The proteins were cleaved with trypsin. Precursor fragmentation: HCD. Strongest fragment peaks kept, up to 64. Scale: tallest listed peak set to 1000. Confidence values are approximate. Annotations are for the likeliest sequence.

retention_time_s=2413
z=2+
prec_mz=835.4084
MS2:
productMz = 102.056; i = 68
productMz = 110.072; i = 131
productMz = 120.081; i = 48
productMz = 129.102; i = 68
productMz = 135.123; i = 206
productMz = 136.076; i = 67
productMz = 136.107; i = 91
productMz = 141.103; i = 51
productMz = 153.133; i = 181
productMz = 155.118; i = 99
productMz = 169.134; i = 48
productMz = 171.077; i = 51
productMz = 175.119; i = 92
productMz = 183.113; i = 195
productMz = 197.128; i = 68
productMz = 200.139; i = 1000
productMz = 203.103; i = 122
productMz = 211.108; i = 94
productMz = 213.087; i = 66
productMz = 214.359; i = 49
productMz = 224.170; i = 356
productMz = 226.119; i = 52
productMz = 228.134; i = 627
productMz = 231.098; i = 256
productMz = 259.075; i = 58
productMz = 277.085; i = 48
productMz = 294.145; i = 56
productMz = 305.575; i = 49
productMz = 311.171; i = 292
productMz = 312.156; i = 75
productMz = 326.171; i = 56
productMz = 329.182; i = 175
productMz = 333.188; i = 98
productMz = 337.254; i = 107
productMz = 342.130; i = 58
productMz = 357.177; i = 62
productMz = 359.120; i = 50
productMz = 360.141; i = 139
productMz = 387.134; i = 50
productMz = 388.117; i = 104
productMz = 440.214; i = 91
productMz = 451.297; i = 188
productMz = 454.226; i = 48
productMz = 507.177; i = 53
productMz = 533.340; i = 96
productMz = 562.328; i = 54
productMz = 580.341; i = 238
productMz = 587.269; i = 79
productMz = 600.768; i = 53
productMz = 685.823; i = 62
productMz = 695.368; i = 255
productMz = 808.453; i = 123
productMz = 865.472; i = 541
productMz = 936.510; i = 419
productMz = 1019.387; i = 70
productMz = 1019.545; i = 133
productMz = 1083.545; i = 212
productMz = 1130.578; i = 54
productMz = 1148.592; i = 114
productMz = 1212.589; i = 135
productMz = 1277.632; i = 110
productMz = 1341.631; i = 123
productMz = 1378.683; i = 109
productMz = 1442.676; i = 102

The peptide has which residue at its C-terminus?
Residue: lysine (K).

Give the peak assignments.
153.13 y1, 224.17 y2, 337.25 y3, 451.30 y4, 580.34 y5, 695.37 y6, 808.45 y7, 865.47 y8, 936.51 y9, 1083.55 y10, 1212.59 y11, 1341.63 y12, 1442.68 y13, 228.13 b2, 329.18 b3, 587.27 b5, 135.12 y1-18, 136.11 y1-17, 562.33 y5-18, 1019.55 y10-64, 1148.59 y11-64, 1277.63 y12-64, 1378.68 y13-64, 211.11 b2-17, 311.17 b3-18, 312.16 b3-17, 440.21 b4-18, 200.14 a2, 203.10 internal-TE-28, 213.09 internal-TE-18, 231.10 internal-TE, 259.08 internal-EM[Oxidation]-18, 277.09 internal-EM[Oxidation], 342.13 internal-TEE-18, 357.18 internal-ENI, 359.12 internal-DEN, 360.14 internal-TEE, 507.18 internal-TEEM[Oxidation], 102.06 Imm-E

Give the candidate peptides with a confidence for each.
NLTEEM[Oxidation]AGLDENIAK[Label:13C(6)]
Reliability: firm